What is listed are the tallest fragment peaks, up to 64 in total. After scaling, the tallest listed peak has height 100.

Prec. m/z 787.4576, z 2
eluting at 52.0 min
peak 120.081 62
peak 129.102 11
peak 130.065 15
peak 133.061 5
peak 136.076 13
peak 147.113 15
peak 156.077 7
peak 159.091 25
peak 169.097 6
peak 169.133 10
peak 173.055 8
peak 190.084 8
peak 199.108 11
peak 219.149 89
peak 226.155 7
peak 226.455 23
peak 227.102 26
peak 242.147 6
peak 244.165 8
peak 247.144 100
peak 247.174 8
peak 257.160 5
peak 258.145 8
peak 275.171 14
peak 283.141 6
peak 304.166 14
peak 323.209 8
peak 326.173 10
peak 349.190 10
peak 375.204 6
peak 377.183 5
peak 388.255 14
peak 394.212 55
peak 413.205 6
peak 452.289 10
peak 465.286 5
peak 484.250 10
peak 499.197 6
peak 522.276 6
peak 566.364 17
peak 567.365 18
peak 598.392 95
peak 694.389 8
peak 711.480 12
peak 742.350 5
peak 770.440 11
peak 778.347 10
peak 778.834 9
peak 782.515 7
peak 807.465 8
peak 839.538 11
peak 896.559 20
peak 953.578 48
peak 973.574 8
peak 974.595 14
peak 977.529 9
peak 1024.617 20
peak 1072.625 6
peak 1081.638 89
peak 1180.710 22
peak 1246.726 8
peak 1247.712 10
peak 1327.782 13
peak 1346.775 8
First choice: FVFVGAGGGALPLLQK
How sure: 99%
Other candidates: none in contention
Mods: none
Elemental formula: C76H120N18O18
Share of listed intensity explained: 64%
Bonds covered: 13 of 15
Precursor neutral mass: 1572.901 Da
Residues whose order the peaks leave open: F1-V2, P12-L13
Peaks accounted for:
120.081	imm. F
129.102	y1-H2O
147.113	y1
219.149	a2
247.144	b2
257.160	y2-H2O
258.145	y2-NH3
275.171	y2
304.166	internal FVG
375.204	internal FVGA
388.255	y3
394.212	b3
452.289	internal PLLQ
598.392	y5
711.480	y6
782.515	y7
839.538	y8
896.559	y9
953.578	y10
1024.617	y11
1081.638	y12
1180.710	y13
1327.782	y14

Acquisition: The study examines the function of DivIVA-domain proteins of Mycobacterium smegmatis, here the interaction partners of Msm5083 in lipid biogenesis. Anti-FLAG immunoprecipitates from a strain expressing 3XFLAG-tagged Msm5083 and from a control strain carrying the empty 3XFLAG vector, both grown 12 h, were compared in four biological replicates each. Recorded for this sample: organism: Mycobacterium smegmatis; material: cell lysate immunoprecipitate; treatment: anti-FLAG pull-down; time: 12 h growth. Enzyme: trypsin. Data were collected with HCD fragmentation on orbitrap.